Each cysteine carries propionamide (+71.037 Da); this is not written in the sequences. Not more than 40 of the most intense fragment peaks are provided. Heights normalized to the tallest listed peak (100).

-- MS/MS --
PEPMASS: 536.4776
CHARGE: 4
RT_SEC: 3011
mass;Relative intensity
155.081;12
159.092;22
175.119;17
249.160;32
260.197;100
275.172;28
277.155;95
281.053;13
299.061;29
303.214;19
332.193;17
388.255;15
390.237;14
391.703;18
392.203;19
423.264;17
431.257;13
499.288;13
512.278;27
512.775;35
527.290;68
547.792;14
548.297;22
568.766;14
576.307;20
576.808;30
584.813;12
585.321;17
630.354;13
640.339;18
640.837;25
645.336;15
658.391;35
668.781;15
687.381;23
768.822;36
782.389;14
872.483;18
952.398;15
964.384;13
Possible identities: {"EGYAWAEDKEHCEEYGR": 0.90}
Formula: C92H127N25O33S
Monoisotopic mass: 2141.8749 Da
Precursor mass error: +3.0 ppm
Matched intensity: 10%
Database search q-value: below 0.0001
Protein: RNA-splicing ligase RtcB homolog (RTCB, Q9Y3I0)
Location: 182-198
Species: Homo sapiens
Stretches of unproven order: E1-W5, A6-E7, D8-E10, H11-G16
Matched peaks: 159.092 is immonium W, 175.119 is y1, 668.781 is y10 2+, 768.822 is y12 2+, 964.384 is y7

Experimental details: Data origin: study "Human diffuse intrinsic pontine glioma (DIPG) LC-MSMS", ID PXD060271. In terms of species, the sample is from Homo sapiens. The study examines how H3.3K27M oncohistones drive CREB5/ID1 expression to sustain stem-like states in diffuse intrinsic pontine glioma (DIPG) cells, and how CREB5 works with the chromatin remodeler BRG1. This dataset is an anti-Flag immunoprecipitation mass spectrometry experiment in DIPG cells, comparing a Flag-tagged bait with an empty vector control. The sample was digested using trypsin. Data were collected with HCD fragmentation on Q Exactive HF.